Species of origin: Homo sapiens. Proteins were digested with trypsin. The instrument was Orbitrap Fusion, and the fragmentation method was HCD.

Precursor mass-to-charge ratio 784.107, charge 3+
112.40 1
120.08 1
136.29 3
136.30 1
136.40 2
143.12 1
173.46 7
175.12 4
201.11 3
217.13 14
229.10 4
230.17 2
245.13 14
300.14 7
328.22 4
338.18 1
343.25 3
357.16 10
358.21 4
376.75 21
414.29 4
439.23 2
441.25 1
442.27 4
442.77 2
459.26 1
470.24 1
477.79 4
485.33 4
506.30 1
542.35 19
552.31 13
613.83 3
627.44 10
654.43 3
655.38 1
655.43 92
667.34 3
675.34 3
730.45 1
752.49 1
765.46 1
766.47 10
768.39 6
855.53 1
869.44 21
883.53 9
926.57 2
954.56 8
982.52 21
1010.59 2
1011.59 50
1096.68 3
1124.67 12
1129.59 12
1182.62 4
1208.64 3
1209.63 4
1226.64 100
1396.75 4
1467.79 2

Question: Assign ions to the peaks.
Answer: {"175.12": "y1 +R", "338.18": "y2 +Y", "439.23": "y3 +T", "552.31": "y4 +L", "667.34": "y5 +D", "768.39": "y6 +T", "869.44": "y7 +T", "982.52": "y8 +L", "1129.59": "y9 +F", "1226.64": "y10 +P", "613.83": "y10++", "1396.75": "y12 +GI", "1467.79": "y13 +A", "343.25": "b1 +[TMT6plex]-I", "414.29": "b2 +A", "485.33": "b3 +A", "542.35": "b4 +G", "655.43": "b5 +L", "752.49": "b6 +P", "883.53": "b7 +M", "954.56": "b8 +A", "1011.59": "b9 +G", "1124.67": "b10 +I", "1208.64": "y10-H2O", "1209.63": "y10-NH3", "627.44": "a5", "855.53": "a7", "926.57": "a8", "1096.68": "a10", "201.11": "internal-PM-CO", "217.13": "internal-PF-CO", "229.10": "internal-PM", "245.13": "internal-PF", "300.14": "internal-PMA", "357.16": "internal-PMAG", "358.21": "internal-IPF", "459.26": "internal-PFLT", "470.24": "internal-PMAGI", "675.34": "internal-PFLTTD", "120.08": "imm. F", "230.17": "whole tag"}

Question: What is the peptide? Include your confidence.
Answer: [TMT6plex]-IAAGLPMAGIPFLTTDLTYR
Estimated probability: 99%

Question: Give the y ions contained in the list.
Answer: y1, y2, y3, y4, y5, y6, y7, y8, y9, y10, y12 and y13.

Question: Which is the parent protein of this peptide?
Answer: Transmembrane protein 126A (TMEM126A, Q9H061), residues 65 to 84.

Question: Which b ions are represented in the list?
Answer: b1, b2, b3, b4, b5, b6, b7, b8, b9 and b10.